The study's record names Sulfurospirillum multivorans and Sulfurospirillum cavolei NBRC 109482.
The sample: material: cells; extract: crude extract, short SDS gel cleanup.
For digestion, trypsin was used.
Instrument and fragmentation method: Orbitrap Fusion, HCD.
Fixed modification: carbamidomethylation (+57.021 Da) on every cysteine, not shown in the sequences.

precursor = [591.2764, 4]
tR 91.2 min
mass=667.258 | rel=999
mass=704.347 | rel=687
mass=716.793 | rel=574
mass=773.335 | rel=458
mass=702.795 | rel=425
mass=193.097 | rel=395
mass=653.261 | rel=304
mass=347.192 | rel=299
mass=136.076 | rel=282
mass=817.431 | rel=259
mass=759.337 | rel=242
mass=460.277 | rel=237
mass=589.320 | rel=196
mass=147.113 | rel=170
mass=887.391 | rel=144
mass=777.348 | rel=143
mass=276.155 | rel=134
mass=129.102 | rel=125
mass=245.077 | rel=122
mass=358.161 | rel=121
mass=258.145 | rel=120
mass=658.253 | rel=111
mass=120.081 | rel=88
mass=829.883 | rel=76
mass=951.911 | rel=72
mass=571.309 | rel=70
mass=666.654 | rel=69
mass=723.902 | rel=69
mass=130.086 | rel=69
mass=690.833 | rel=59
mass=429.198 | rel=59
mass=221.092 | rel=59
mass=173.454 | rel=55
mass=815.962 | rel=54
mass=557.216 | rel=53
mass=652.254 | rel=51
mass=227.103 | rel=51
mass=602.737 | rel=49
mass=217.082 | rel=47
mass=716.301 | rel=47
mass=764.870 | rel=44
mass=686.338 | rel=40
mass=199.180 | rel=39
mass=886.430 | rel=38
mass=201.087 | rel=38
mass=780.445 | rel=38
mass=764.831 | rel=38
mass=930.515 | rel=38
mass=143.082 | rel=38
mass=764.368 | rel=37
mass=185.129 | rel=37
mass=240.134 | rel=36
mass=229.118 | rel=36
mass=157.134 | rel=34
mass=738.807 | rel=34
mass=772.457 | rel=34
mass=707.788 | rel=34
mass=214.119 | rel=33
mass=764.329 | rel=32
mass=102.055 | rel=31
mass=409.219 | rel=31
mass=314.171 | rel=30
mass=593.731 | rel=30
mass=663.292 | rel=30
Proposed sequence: GYGSPEIMFPSEVLIDELAEK + a calcium ion in place of two protons (+37.947 Da) (site open)
Probability correct: 0.90
Protein's organism: Sulfurospirillum multivorans
Labelled peaks: 147.113 y1, 276.155 y2, 347.192 y3, 460.277 y4, 589.320 y5, 704.347 y6, 817.431 y7, 409.219 y7^2+, 930.515 y8, 690.833 y12^2+, 764.368 y13^2+, 829.883 y14^2+, 886.430 y15^2+, 221.092 b2, 129.102 y1-H2O, 130.086 y1-NH3, 258.145 y2-H2O, 571.309 y5-H2O, 686.338 y6-H2O, 193.097 a2, 314.171 int. ELA, 358.161 int. IDE, 429.198 int. DELA, 102.055 E immonium, 120.081 F immonium, 136.076 Y immonium, 764.870 y13^2+ isotope